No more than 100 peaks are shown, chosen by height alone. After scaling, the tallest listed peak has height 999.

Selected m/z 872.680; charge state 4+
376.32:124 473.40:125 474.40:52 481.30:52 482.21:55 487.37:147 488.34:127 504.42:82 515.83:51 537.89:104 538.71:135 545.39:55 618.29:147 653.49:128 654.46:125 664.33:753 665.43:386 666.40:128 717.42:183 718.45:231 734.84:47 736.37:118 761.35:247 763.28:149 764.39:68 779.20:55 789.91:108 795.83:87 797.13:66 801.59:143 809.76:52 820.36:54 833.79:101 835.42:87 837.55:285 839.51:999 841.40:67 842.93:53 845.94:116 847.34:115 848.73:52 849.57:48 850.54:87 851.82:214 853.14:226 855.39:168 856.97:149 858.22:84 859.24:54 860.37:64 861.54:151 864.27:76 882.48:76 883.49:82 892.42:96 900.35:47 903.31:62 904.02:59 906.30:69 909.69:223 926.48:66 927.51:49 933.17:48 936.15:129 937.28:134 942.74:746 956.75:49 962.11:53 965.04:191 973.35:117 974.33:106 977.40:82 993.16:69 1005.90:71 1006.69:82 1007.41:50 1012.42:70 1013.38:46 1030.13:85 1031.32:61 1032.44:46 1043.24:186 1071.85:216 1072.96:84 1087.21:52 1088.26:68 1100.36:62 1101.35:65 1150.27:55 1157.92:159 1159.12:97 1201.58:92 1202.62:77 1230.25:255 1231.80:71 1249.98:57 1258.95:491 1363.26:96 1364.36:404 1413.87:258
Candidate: (tmt)-RITDVM(ox)IC(cam)AGASGVSSC(cam)MGDSGGPLVC(cam)QK(tmt)
ID confidence: very high, 99%
Other possibilities: n/a
Mods: a TMT 6/10/11-plex tag on the N-terminus, oxidation on M6, carbamidomethylation on C8, carbamidomethylation on C17, carbamidomethylation on C27 and a TMT 6/10/11-plex tag on K29 | Elemental formula: C136[13C]8H245N39[15N]2O48S5 | Calculated monoisotopic mass: 3486.6803 Da | Matched intensity: 21% | Cleavages seen: 12 of 28 | Observed mass: 3486.691 Da
Fragment ions:
- y1, 376.32
- y6²⁺ or y2-NH3, 487.37
- y2, 504.42
- y7²⁺, 515.83
- b7²⁺, 537.89
- b9²⁺, 653.49
- y3, 664.33
- y3 13C, 665.43
- b11²⁺, 717.42
- y4, 763.28
- y4 13C, 764.39
- b15²⁺, 882.48
- b17²⁺, 1005.90
- b18²⁺, 1071.85
- b20²⁺, 1157.92
- b25²⁺, 1363.26

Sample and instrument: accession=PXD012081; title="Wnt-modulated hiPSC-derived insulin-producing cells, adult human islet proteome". Organism(s): Homo sapiens. Conditions of this sample: run type: fraction series; material: hiPSC-derived pancreatic endocrine cells and adult pancreatic islets (mixed in TMT pool); extract: basic pH reversed-phase peptide fraction. The peptides come from proteins digested with trypsin. How were the spectra acquired? On Orbitrap Fusion, using CID. Fragments were measured at unit resolution, so match them within 0.5 m/z.